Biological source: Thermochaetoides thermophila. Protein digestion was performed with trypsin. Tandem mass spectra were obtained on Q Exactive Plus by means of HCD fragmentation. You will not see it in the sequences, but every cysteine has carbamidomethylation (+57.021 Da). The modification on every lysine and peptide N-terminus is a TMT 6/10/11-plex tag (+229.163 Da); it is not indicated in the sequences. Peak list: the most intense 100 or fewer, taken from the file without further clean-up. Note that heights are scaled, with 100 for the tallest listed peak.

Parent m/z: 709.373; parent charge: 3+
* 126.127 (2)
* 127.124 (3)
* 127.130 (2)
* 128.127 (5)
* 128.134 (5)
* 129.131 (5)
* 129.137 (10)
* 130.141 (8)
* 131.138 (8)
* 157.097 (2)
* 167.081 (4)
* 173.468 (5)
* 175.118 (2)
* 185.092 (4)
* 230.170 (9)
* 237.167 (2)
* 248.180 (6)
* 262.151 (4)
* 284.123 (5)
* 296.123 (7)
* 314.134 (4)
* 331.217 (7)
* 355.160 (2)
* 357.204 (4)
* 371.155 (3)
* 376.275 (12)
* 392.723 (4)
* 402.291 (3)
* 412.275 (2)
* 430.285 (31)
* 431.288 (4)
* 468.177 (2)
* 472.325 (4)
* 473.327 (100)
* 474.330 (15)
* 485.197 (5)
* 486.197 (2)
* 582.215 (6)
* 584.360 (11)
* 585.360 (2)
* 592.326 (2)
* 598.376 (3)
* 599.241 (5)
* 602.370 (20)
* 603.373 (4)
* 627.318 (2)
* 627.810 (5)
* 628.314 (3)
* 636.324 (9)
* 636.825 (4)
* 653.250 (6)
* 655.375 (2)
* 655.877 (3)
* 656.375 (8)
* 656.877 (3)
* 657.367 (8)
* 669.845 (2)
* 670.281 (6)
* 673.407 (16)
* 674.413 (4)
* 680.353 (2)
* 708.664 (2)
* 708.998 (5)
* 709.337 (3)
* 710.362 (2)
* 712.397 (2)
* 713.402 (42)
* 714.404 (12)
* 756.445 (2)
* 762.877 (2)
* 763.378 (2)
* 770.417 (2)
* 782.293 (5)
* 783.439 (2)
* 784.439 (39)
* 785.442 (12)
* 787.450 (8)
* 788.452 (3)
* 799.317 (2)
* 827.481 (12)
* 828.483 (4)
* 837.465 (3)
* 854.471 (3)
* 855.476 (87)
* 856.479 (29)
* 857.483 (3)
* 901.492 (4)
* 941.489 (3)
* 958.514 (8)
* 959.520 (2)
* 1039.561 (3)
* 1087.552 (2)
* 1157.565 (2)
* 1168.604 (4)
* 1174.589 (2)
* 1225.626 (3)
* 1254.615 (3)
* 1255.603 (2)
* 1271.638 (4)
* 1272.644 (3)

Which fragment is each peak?
376.275 -> y1 +K; 473.327 -> y2 +P; 237.167 -> y2^2+; 602.370 -> y3 +E; 673.407 -> y4 +A; 787.450 -> y5 +N; 901.492 -> y6 +N; 958.514 -> y7 +G; 1087.552 -> y8 +E; 1174.589 -> y9 +S; 1271.638 -> y10 +P; 636.324 -> y10^2+; 331.217 -> b1 +T; 430.285 -> b2 +V; 598.376 -> b4 +PA; 713.402 -> b5 +D; 784.439 -> b6 +A; 855.476 -> b7 +A; 1039.561 -> b9 +PS; 1168.604 -> b10 +E; 1225.626 -> b11 +G; 584.360 -> y3-H2O; 656.375 -> y4-NH3; 770.417 -> y5-NH3; 941.489 -> y7-NH3; 1157.565 -> y9-NH3; 1254.615 -> y10-NH3; 627.318 -> y10-H2O^2+; 627.810 -> y10-NH3^2+; 412.275 -> b2-H2O; 837.465 -> b7-H2O; 402.291 -> a2; 756.445 -> a6; 827.481 -> a7; 157.097 -> int. PS-CO; 167.081 -> int. PS-H2O; 185.092 -> int. PS; 284.123 -> int. PAD; 296.123 -> int. PSE-H2O; 314.134 -> int. PSE; 355.160 -> int. PADA; 371.155 -> int. PSEG; 485.197 -> int. PSEGN; 599.241 -> int. PSEGNN; 230.170 -> intact tag; 126.127 -> tag reporter; 127.124 -> tag reporter; 127.130 -> tag reporter; 128.127 -> tag reporter; 128.134 -> tag reporter; 129.131 -> tag reporter; 129.137 -> tag reporter; 130.141 -> tag reporter; 131.138 -> tag reporter; 431.288 -> b2 13C; 474.330 -> y2 13C; 486.197 -> int. PSEGN 13C; 585.360 -> y3-H2O 13C; 603.373 -> y3 13C; 628.314 -> y10-NH3^2+ 13C; 636.825 -> y10^2+ 13C; 674.413 -> y4 13C; 714.404 -> b5 13C; 785.442 -> b6 13C; 788.452 -> y5 13C; 828.483 -> a7 13C; 856.479 -> b7 13C; 857.483 -> b7 13C2; 959.520 -> y7 13C; 1272.644 -> y10 13C

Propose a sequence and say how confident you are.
{"TVPADAAPSEGNNAEPK": "near certain"}

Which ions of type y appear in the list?
y1, y2, y3, y4, y5, y6, y7, y8, y9 and y10.

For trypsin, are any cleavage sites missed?
No missed cleavages.

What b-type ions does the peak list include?
b1, b2, b4, b5, b6, b7, b9, b10 and b11.